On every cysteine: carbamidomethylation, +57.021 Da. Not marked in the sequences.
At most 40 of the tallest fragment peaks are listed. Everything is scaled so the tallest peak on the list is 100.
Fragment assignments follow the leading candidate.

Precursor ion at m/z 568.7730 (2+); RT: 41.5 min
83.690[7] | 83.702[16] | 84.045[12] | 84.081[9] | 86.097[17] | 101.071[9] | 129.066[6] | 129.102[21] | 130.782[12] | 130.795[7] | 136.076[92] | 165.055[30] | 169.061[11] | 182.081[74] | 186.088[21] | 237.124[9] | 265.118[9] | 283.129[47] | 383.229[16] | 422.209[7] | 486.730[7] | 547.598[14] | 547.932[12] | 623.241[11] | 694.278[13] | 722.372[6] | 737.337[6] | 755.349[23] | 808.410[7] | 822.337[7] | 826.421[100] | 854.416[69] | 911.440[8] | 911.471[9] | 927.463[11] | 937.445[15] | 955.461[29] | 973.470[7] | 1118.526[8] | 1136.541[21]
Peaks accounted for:
ion	m/z
y1	182.081
y2	283.129
y8	973.470
b6	755.349
b7	854.416
b8	955.461
y2-18	265.118
b6-18	737.337
b8-18	937.445
a7	826.421
a8	927.463
p	1136.541
imm. Q-17	84.045
imm. Q	101.071
imm. Y	136.076
Putative IDs:
1. YGYRQSVTY (prob. 99%)
Elemental formula: C52H73N13O16
Calculated mass: 1135.5298 Da
Bond coverage: 4 of 8
Taxon: Homo sapiens
Residues the ladder does not order: G2-S6

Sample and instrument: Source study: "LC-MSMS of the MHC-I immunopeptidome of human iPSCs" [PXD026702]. Biological source: Homo sapiens. Enzyme: none (no digestion step). The data come from Q Exactive HF.